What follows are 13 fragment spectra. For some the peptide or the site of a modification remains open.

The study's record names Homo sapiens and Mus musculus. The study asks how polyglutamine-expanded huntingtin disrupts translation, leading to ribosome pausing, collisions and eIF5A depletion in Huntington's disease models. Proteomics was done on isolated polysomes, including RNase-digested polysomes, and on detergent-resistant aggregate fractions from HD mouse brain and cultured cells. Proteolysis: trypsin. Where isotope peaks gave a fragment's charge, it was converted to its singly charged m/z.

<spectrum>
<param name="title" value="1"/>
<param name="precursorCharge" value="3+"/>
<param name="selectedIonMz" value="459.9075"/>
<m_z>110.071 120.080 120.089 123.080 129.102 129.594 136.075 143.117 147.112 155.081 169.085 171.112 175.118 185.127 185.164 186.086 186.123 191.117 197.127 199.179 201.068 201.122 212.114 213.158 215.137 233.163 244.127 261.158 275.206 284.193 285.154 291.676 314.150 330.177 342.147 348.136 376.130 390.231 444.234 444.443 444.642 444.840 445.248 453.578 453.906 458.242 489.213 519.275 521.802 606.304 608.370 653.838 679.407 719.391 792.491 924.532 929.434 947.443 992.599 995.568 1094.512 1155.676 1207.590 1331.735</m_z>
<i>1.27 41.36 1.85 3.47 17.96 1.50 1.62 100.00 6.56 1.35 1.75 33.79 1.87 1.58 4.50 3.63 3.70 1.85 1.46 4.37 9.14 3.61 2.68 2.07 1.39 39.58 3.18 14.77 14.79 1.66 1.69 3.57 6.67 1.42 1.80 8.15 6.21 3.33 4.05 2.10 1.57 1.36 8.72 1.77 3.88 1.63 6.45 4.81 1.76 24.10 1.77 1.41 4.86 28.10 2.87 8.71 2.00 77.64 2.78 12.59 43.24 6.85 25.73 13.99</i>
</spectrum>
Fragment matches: no assignments
Plausible peptides: not identified

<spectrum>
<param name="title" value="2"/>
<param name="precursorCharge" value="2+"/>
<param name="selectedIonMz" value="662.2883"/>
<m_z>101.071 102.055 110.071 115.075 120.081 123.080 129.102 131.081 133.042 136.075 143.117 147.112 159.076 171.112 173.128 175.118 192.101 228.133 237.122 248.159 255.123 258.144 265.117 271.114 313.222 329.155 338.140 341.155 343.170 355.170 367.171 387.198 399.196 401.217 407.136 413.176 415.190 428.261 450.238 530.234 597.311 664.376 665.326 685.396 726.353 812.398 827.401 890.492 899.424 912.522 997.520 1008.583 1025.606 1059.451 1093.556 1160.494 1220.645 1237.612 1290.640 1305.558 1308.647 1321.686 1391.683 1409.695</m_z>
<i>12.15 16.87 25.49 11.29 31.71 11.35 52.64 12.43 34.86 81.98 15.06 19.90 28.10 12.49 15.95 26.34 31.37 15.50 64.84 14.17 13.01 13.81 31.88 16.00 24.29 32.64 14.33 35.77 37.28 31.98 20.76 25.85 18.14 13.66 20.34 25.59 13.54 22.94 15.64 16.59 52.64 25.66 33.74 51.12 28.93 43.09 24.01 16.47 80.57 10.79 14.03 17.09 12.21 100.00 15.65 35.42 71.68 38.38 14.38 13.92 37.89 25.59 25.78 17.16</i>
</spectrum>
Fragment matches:
Imm-F 120.081
y1-H2O+ 129.102
Imm-C(cam) 133.042
Imm-Y 136.075
y1+ 147.112
a2+ 237.122
y2+ 248.159
b2+ 265.117
b3-H2O+ 407.136
y8++ 530.234
y5+ 665.326
y6+ 812.398
y7+ 899.424
y8+ 1059.451
y9+ 1160.494
Plausible peptides: {"YTC(cam)SFC(cam)GK(lac)TK": "75%"}

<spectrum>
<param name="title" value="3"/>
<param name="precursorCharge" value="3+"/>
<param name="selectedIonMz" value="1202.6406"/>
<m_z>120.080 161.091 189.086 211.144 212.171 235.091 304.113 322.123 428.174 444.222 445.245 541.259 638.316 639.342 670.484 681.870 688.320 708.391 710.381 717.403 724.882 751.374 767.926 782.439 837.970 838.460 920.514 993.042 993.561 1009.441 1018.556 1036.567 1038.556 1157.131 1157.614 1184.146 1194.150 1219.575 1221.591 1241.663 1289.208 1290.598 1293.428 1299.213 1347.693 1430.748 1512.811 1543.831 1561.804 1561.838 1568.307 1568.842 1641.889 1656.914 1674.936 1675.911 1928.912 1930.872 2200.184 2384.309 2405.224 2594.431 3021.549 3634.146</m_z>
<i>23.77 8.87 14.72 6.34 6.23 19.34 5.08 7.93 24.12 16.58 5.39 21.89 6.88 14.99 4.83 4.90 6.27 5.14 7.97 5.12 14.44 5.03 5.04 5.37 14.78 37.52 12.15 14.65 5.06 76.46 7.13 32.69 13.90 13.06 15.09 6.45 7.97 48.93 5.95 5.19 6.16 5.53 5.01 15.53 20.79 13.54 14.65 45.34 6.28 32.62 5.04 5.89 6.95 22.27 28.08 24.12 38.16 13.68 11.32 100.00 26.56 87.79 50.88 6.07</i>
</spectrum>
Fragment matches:
Imm-F 120.080
internal ST-CO 161.091
internal ST 189.086
internal LP 211.144
y2+ 235.091
y3-H2O+ 304.113
y3+ 322.123
internal PSAGD 428.174
internal PSAGDL 541.259
b6+ 708.391
b13++ 724.882
b15++ 837.970
b18++ 993.042
y10+ 1009.441
b9-H2O+ 1018.556
b9+ 1036.567
b22++ 1157.131
b23-NH3++ 1184.146
y12+ 1219.575
b25-NH3++ 1289.208
y13+ 1290.598
b13-H2O+ 1430.748
b14-H2O+ 1543.831
b14+ 1561.838
b15-H2O+ 1656.914
b15+ 1674.936
b33-H2O++ 1675.911
y20+ 1928.912
b21+ 2200.184
b23+ 2384.309
b25+ 2594.431
b30+ 3021.549
Plausible peptides: {"ELKSHIQSLPDLSLLPNVTGGLAPLPSAGDLFSTD via the M+3 peak": "90%"}
Formula: C161H260N40O53

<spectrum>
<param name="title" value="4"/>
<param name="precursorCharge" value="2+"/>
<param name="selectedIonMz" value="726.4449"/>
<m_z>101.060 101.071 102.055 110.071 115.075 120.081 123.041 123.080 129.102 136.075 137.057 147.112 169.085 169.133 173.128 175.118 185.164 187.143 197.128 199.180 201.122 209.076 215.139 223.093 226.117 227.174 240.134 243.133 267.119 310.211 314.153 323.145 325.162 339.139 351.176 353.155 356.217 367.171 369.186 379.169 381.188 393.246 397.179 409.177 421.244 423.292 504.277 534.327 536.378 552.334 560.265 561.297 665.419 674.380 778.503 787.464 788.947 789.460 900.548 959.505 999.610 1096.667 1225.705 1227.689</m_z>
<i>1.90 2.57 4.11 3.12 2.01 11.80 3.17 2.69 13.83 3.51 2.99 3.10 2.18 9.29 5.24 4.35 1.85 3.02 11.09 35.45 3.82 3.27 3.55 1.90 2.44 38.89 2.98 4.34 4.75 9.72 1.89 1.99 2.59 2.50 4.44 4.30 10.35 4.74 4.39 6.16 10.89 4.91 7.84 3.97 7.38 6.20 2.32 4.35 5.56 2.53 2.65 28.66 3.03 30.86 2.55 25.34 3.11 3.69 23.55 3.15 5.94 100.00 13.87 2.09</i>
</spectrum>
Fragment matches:
Imm-E 102.055
internal PV-CO 169.133
y1+ 175.118
internal PV 197.128
a2+ 199.180
internal LE-CO 215.139
b2+ 227.174
internal LE 243.133
internal PVL 310.211
b3+ 356.217
internal PVLL 423.292
y3+ 504.277
b5-H2O+ 534.327
internal PVLLL 536.378
b5+ 552.334
y4+ 561.297
b6+ 665.419
y5+ 674.380
b7+ 778.503
y6+ 787.464
y7+ 900.548
y8+ 999.610
y9+ 1096.667
y10+ 1225.705
Plausible peptides: {"LLEPVLLLGK(lac)ER": "75%"}

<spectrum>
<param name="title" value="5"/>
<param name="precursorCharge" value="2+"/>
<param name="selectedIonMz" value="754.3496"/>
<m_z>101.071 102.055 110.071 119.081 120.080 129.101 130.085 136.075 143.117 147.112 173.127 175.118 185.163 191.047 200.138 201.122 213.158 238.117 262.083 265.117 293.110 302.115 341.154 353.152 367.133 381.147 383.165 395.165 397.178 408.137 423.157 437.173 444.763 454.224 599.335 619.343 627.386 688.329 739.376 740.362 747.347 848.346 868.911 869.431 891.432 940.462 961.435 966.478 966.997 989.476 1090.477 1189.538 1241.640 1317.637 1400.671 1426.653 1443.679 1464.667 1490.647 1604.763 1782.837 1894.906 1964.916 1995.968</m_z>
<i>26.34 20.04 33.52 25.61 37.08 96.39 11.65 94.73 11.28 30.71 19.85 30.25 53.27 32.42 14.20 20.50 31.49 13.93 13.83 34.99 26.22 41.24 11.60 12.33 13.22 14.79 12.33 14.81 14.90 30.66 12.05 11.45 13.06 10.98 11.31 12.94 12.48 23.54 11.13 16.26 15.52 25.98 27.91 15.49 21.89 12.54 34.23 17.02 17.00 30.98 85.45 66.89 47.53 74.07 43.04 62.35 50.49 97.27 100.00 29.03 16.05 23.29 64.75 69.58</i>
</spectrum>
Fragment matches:
Imm-E 102.055
Imm-F 120.080
y1-H2O+ 129.101
y1-NH3+ 130.085
Imm-Y 136.075
y1+ 147.112
b1+ 191.047
b2-NH3+ 302.115
y4+ 454.224
y6+ 688.329
y7+ 848.346
y8+ 961.435
y9+ 1090.477
y10+ 1189.538
y11+ 1317.637
Plausible peptides: {"(carb)-M(ox)KVELC(cam)SFSGYK": "90%"}
Formula: C65H102N16O21S2; Precursor mass error: -0.0 ppm

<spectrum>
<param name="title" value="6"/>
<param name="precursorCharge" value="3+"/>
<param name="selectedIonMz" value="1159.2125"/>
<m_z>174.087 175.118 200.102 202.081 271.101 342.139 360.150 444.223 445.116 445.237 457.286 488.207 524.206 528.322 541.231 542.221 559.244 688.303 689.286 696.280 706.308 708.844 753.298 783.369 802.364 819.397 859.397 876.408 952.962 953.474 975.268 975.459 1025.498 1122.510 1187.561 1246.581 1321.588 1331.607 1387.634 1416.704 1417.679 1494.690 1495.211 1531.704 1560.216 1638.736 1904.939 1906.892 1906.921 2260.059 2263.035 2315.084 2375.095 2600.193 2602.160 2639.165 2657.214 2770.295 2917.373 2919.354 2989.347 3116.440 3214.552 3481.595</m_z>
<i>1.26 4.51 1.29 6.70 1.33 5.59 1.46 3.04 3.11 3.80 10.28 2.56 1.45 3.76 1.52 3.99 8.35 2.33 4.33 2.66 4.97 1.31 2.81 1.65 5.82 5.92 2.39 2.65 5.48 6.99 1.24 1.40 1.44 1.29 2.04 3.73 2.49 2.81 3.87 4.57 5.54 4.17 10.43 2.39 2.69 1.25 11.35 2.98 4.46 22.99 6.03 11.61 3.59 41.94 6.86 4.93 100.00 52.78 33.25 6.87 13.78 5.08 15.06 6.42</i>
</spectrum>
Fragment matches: no assignments
Plausible peptides: unknown

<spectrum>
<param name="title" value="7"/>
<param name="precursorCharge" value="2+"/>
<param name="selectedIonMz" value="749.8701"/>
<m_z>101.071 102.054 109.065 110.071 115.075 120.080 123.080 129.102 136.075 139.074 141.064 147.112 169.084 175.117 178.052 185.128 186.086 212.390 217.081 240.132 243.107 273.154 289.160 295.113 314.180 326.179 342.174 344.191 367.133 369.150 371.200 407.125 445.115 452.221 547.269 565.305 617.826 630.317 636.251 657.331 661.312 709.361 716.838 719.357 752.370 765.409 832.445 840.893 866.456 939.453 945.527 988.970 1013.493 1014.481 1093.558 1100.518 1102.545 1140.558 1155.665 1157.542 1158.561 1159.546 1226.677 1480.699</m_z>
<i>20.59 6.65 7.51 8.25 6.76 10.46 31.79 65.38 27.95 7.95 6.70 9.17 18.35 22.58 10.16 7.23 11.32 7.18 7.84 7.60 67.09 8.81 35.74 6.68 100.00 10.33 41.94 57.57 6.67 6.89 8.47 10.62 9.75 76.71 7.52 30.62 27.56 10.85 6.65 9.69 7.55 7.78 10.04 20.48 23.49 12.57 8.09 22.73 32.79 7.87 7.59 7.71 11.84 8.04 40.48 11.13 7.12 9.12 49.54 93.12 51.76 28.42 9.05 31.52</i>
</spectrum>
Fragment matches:
Imm-Y 136.075
y1+ 175.117
b3+ 186.086
b4+ 243.107
y3+ 289.160
a5+ 314.180
b5+ 342.174
y4+ 452.221
y5+ 565.305
y12++ 657.331
y6+ 765.409
y7+ 866.456
y8+ 1013.493
y10-CH4SO+ 1093.558
y9+ 1100.518
y10+ 1157.542
Plausible peptides: {"GGAGVGSM(ox)TK(lac)IYGGR": "75%"}

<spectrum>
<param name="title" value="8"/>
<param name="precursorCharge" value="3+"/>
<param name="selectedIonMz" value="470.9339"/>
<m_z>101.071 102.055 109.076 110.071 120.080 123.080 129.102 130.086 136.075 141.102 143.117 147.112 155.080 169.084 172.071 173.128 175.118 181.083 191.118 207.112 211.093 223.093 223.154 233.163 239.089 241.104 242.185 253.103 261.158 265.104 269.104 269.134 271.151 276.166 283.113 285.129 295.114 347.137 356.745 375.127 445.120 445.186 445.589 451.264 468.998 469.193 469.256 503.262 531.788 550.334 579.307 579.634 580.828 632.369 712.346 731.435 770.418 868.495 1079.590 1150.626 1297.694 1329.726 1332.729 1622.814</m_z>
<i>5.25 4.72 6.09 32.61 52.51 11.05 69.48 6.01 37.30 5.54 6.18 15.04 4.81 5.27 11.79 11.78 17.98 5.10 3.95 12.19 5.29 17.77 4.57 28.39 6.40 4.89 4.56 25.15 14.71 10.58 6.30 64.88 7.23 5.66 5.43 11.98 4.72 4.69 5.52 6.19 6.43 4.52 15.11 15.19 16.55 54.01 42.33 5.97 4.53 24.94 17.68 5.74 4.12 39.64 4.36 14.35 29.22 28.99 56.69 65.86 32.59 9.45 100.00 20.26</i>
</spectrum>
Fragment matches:
Imm-H 110.071
Imm-F 120.080
y1+ 175.118
a2+ 233.163
b2+ 261.158
y9-NH3++ 531.788
y5+ 632.369
y6+ 731.435
y7+ 868.495
y9+ 1079.590
y10+ 1150.626
y11+ 1297.694
Plausible peptides: {"IFAPNHVVAK(lac)SR": "70%"}

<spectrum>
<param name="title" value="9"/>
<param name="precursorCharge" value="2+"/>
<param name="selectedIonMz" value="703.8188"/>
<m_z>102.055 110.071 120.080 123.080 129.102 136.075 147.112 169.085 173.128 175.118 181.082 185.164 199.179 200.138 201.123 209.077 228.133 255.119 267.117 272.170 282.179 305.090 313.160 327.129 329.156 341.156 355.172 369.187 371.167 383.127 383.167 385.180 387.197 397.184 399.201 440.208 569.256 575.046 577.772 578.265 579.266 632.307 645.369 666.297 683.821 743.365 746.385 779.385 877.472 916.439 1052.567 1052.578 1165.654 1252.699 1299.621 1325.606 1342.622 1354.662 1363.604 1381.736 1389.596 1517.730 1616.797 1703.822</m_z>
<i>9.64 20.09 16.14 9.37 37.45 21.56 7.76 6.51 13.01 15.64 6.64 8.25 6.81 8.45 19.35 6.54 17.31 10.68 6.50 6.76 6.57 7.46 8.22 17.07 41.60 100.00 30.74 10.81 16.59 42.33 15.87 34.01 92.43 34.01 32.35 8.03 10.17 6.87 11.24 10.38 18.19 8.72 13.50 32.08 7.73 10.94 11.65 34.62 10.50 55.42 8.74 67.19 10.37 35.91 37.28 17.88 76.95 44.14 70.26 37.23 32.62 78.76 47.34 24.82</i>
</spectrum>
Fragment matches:
Imm-H 110.071
Imm-F 120.080
y1+ 175.118
b2+ 305.090
b6++ 371.167
y4+ 579.266
y5+ 666.297
y6+ 779.385
y7+ 916.439
Plausible peptides: {"(carb)-NM(ox)SVHLSPC(cam)FR": "35%"}

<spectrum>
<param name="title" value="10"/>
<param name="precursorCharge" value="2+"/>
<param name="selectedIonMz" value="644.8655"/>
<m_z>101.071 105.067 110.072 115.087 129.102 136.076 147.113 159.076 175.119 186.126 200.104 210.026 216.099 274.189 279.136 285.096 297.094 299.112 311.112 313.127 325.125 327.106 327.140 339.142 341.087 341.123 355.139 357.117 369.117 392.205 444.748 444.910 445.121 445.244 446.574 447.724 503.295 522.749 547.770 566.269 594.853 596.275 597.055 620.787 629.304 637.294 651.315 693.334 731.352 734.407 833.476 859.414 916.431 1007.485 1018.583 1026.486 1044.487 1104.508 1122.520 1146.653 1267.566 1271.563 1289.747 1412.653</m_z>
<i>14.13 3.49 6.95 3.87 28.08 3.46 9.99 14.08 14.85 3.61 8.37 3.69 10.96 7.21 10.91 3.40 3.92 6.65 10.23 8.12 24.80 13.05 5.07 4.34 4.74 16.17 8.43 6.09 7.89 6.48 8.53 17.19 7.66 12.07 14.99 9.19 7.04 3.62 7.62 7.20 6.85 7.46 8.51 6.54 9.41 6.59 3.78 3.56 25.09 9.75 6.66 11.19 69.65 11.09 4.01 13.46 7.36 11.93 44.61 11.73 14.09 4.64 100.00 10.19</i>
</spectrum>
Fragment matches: no assignments
Plausible peptides: none found

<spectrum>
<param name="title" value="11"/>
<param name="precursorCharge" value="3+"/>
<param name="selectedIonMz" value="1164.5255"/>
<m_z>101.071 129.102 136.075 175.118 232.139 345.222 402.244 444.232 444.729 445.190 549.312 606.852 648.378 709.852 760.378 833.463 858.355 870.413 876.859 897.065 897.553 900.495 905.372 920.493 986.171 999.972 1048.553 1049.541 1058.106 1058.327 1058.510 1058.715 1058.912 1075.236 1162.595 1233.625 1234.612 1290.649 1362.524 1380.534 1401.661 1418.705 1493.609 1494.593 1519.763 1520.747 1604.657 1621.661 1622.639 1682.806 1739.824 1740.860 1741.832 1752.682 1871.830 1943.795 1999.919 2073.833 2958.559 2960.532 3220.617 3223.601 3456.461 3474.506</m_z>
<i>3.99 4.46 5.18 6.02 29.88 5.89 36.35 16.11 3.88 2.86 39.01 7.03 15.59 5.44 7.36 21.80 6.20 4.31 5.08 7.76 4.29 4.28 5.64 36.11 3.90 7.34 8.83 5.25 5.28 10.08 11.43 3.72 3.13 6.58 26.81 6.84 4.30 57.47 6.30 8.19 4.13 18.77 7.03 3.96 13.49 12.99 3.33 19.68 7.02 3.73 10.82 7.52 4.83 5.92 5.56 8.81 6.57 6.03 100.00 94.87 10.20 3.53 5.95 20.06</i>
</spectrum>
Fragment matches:
Imm-Q 101.071
Imm-Y 136.075
y1+ 175.118
y2+ 232.139
y3+ 345.222
y4+ 402.244
y5+ 549.312
y6+ 648.378
y14++ 709.852
y15++ 760.378
y8+ 833.463
b7+ 858.355
y17++ 870.413
b15++ 876.859
b16++ 905.372
y9+ 920.493
y19++ 999.972
y10+ 1048.553
y11+ 1162.595
y12+ 1233.625
y13+ 1290.649
b12-H2O+ 1362.524
b12+ 1380.534
y14-NH3+ 1401.661
y14+ 1418.705
b13+ 1493.609
y15+ 1519.763
b14-NH3+ 1604.657
b14+ 1621.661
y16+ 1682.806
y17+ 1739.824
b18+ 2073.833
Plausible peptides: {"LGTDK(cr)C(cam)DNSSM(ox)SLQMGYTQGANQSGQVFGLGR": "65%"}

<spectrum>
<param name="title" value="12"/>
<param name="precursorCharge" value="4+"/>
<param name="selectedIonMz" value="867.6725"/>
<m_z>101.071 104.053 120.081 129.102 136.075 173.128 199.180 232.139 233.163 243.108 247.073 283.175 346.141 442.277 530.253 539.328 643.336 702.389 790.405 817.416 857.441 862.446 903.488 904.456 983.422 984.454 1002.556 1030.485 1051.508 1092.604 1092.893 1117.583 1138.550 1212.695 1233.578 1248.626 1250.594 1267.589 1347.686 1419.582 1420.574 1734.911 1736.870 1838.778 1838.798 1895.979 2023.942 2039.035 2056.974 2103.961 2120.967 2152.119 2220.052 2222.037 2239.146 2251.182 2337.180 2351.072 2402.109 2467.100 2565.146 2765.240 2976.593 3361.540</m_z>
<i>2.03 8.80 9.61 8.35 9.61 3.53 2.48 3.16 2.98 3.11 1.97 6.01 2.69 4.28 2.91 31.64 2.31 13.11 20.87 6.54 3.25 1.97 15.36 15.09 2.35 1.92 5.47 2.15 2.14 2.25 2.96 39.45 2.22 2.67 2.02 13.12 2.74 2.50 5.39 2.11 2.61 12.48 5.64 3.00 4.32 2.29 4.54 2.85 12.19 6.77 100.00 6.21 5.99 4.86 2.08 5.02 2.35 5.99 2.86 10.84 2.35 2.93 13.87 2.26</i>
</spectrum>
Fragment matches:
Imm-M 104.053
Imm-F 120.081
Imm-Y 136.075
y2+ 232.139
a2+ 233.163
internal DM 247.073
internal VDM 346.141
y4+ 442.277
y5+ 539.328
y6+ 702.389
b8+ 790.405
y7+ 817.416
b9+ 903.488
y8+ 904.456
b10+ 1002.556
y9+ 1051.508
b11+ 1117.583
y10+ 1138.550
b12+ 1248.626
y11+ 1267.589
b13+ 1347.686
y18-CH4SO+ 2056.974
y18+ 2120.967
y19+ 2220.052
y20+ 2351.072
y21-CH4SO+ 2402.109
Plausible peptides: {"FLKSGDAAIVDMVPGK(cr)PM(ox)C(cam)VESFSDYPPLGR": "45%", "FLKSGDAAIVDMVP(ox)GK(cr)PMC(cam)VESFSDYPPLGR": "40%"}
The peaks do not settle the modification site.

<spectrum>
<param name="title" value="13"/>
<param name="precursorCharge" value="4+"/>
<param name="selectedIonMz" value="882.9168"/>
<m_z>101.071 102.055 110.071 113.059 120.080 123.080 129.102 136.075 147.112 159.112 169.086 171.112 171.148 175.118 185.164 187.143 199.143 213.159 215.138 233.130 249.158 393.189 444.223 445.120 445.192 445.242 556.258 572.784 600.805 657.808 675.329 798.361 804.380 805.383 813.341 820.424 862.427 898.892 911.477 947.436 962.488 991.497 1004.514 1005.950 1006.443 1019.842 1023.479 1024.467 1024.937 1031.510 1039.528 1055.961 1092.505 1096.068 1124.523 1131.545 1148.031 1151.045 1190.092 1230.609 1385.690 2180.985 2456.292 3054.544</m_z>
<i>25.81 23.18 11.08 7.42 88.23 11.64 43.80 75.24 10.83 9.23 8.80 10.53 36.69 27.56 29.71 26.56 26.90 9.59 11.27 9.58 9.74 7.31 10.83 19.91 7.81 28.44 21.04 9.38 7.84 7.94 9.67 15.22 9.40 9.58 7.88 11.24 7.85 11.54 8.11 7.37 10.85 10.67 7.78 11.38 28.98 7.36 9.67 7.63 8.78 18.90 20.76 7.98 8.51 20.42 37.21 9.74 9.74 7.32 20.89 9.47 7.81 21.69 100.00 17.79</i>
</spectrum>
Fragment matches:
Imm-Q 101.071
Imm-E 102.055
Imm-Y 136.075
a2+ 171.148
y1+ 175.118
b2+ 199.143
y3+ 393.189
y4+ 556.258
y12++ 798.361
b9+ 804.380
b9+ isotope 805.383
y6+ 813.341
b11+ 1004.514
y16++ 1005.950
y9+ 1124.523
y18+ 2180.985
Plausible peptides: {"VVYGGGAAEISC(cam)ALAVSQEADK(cr)C(cam)PTLEQYAM(ox)R": "40%"}